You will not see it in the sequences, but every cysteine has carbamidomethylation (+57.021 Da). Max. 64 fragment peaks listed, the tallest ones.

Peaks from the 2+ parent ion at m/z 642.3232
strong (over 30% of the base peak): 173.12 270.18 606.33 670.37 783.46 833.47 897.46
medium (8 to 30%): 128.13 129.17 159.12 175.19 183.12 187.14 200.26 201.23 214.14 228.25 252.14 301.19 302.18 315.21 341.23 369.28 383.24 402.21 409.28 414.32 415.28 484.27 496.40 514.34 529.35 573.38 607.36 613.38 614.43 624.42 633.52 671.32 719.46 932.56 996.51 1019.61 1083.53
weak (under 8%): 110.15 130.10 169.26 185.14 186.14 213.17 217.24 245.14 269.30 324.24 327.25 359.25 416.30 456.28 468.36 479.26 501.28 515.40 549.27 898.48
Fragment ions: y1 (175.19), y3 (409.28), y5 (613.38), y6 (670.37), y7 (783.46), y8 (897.46), y9 (996.51), y10 (1083.53), b2 (201.23), b5 (501.28), b6 (614.43), b2-H2O (183.12), b3-H2O (270.18), b4-H2O (369.28), b5-NH3 (484.27), a2 (173.12), a4 (359.25), precursor-H2O(2+) (633.52), y6 isotope (671.32), y8 isotope (898.48)
Candidate sequences:
- VTSVNIGGM(+15.99)AYR: 0.99
Calculated mass: 1282.6340 Da; Precursor error: -1.7 ppm; Explained intensity: 45%; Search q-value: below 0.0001; Neutral mass: 1282.632 Da; Order not shown by the fragments: V1-T2, G8-M9, A10-Y11

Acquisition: Protease: trypsin. The instrument was Orbitrap Fusion Lumos. Fragments were measured at unit resolution, so match them within 0.5 m/z.